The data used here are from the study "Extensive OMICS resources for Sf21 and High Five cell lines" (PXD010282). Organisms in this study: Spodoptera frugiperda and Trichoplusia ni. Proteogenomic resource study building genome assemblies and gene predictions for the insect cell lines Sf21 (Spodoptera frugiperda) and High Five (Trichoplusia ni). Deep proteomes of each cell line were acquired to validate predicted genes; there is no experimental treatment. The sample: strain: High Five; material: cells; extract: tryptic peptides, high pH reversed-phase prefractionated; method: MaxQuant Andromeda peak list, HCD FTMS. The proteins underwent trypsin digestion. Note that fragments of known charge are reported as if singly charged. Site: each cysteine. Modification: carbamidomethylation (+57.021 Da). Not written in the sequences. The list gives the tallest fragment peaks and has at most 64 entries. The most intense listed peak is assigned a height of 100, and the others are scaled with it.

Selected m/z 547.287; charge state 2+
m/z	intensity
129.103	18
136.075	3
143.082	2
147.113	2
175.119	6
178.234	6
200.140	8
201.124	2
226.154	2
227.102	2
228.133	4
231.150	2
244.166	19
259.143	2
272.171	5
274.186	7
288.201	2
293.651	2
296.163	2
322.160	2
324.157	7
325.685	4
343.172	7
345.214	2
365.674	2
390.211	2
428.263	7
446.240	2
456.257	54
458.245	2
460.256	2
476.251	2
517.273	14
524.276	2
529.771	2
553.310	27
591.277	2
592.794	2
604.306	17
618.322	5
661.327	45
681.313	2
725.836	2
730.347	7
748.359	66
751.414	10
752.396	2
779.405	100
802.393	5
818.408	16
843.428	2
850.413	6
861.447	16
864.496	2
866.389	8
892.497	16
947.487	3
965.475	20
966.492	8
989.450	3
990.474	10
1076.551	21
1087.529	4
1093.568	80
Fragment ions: 129.10 -> y(1)-H2O+, 147.11 -> y(1)+, 226.15 -> y(2)-H2O+, 244.17 -> y(2)+, 259.14 -> b(2)-NH3+, 345.21 -> y(3)+, 390.21 -> b(3)+, 458.25 -> y(4)-H2O+, 476.25 -> y(4)+, 591.28 -> y(5)+, 618.32 -> b(5)+, 818.41 -> y(7)+, 850.41 -> b(7)+, 965.48 -> y(8)+, 1093.57 -> prec+
Call: KFNIDMTPK, probability 90%
Calculated monoisotopic mass: 1092.5638 Da; Residues the ladder does not order: none